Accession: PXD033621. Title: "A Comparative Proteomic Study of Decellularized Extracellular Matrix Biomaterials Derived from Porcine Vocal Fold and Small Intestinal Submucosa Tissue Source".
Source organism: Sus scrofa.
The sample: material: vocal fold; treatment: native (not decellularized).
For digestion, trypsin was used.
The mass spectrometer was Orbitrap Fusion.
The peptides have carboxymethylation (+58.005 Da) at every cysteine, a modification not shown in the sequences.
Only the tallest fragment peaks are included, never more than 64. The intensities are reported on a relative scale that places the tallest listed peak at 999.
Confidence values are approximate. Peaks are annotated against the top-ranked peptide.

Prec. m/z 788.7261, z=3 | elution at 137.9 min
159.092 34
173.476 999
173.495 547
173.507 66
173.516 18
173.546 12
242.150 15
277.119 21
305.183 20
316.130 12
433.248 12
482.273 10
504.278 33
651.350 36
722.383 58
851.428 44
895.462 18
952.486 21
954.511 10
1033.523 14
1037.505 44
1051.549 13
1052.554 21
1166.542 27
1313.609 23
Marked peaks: 159.092 (imm W), 242.150 (b2), 305.183 (y3), 433.248 (y4), 504.278 (y5), 651.350 (y6), 722.383 (y7), 851.428 (y8), 895.462 (b8), 952.486 (b9), 1037.505 (y9), 1051.549 (b10), 1166.542 (y10), 1313.609 (y11)
Best candidate: QIVWN[+0.9840]GPVGVFEWEAFAQGTK (confidence 90%)
PTMs: deamidation on N5; Elemental formula: C112H158N26O31; Calculated monoisotopic mass: 2363.1586 Da; Precursor mass error: -0.9 ppm; Matched intensity: 19%; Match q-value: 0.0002; Precursor neutral mass: 2363.156 Da; Order taken from the database: Q1-I2, V3-V8, G19-K21